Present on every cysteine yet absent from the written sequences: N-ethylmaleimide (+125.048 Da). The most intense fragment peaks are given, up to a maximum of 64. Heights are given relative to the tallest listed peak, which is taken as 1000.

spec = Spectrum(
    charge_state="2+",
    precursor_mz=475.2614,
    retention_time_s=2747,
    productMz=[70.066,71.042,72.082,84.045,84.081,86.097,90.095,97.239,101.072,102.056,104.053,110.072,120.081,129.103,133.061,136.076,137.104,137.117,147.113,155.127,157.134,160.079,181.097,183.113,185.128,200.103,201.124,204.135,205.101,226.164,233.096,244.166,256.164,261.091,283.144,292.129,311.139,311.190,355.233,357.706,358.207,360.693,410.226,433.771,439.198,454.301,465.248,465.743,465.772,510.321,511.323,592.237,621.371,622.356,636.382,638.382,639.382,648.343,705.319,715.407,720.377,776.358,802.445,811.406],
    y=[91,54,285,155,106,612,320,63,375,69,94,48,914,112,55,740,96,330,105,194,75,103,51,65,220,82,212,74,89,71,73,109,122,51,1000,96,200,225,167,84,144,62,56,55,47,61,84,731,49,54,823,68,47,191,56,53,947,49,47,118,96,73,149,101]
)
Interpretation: FYQGVVAR[+10.0083] [0.99]
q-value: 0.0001; Protein's organism: Drosophila melanogaster; Measured neutral mass: 948.508 Da
Identified fragments: 72.082 [imm V], 84.045 [imm Q-NH3], 101.072 [imm Q], 120.081 [imm F], 136.076 [imm Y], 185.128 [y1], 256.164 [y2], 283.144 [a2], 292.129 [YQ internal], 311.139 [b2], 355.233 [y3], 439.198 [b3], 454.301 [y4], 511.323 [y5], 622.356 [y6-NH3], 639.382 [y6], 802.445 [y7]

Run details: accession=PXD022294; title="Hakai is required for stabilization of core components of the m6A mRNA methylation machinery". Derived from Drosophila melanogaster. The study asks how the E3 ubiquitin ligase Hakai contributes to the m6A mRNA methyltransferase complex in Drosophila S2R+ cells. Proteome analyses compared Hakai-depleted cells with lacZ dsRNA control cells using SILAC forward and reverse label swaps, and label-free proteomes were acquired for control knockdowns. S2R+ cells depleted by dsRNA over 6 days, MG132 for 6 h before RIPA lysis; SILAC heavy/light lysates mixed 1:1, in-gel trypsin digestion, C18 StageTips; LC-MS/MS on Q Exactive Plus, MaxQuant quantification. Conditions of this sample: strain: S2R+; material: cells; silac mix: Hakai knockdown (heavy) vs lacZ control knockdown (light), forward. The protease used was trypsin. Fragmentation: HCD; instrument: Q Exactive Plus.